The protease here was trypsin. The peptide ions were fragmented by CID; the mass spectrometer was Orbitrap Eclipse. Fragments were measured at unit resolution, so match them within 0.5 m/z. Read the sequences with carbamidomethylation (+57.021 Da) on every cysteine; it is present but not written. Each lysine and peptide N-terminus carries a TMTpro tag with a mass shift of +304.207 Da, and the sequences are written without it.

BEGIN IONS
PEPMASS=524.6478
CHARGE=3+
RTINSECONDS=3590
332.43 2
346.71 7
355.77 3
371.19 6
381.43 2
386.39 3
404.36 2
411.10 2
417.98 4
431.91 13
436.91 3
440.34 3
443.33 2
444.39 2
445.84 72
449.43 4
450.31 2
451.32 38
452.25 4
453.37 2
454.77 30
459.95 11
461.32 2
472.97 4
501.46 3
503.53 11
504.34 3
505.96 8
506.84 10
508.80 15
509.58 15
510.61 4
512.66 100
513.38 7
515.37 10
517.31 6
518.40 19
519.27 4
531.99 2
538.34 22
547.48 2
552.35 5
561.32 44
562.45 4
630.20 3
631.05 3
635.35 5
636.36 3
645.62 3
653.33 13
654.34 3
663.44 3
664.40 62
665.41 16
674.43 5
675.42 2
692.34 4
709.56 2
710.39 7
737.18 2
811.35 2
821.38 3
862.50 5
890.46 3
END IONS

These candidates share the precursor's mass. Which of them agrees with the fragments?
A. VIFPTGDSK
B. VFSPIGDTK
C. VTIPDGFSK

Chosen: A (VIFPTGDSK). How many b and y ions match? 11 for A, 3 for B and 3 for C.

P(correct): 99%
Fragment ions: 451.32: y1 | 538.34: y2 | 653.33: y3 | 710.39: y4 | 355.77: y4(2+) | 811.35: y5 | 454.77: y6(2+) | 404.36: b1 | 517.31: b2 | 664.40: b3 | 862.50: b5 | 431.91: b5(2+) | 561.32: b8(2+) | 635.35: y3-H2O | 445.84: y6-H2O(2+) | 508.80: b7-H2O(2+) | 452.25: y1 M+1 | 654.34: y3 M+1 | 665.41: b3 M+1